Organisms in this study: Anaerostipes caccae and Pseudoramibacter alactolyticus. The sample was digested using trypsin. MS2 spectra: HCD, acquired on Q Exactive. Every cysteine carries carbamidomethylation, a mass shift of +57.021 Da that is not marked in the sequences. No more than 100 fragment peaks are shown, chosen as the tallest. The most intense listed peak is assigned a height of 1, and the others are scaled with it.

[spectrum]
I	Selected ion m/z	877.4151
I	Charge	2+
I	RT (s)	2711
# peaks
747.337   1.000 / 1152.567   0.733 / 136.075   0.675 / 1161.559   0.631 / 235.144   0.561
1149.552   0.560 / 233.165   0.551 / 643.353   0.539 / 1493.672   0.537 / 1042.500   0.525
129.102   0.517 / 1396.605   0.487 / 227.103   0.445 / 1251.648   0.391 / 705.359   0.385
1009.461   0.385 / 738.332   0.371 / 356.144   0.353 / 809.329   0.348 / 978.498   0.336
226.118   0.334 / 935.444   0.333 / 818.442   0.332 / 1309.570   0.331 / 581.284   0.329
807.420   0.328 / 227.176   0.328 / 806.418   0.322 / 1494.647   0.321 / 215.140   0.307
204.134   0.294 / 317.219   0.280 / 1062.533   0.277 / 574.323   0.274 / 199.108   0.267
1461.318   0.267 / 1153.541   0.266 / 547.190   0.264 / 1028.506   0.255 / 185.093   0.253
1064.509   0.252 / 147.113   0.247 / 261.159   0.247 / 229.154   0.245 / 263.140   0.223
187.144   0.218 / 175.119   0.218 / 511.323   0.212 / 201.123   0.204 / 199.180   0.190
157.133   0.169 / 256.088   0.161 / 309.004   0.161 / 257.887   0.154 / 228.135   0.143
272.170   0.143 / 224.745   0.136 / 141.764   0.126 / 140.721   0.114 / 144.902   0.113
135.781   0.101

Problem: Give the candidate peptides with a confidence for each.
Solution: FLPSCSDELMEQLGK, almost certain

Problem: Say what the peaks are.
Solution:
- y1-H2O, 129.102
- y1, 147.113
- y2, 204.134
- a2, 233.165
- b2, 261.159
- y3, 317.219
- y5, 574.323
- y6, 705.359
- y13-H2O++, 738.332
- y13++, 747.337
- y7, 818.442
- y9, 1062.533
- y10, 1149.552
- b11, 1309.570
- y12, 1396.605
- y13, 1493.672

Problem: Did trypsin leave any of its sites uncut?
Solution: Count: 0.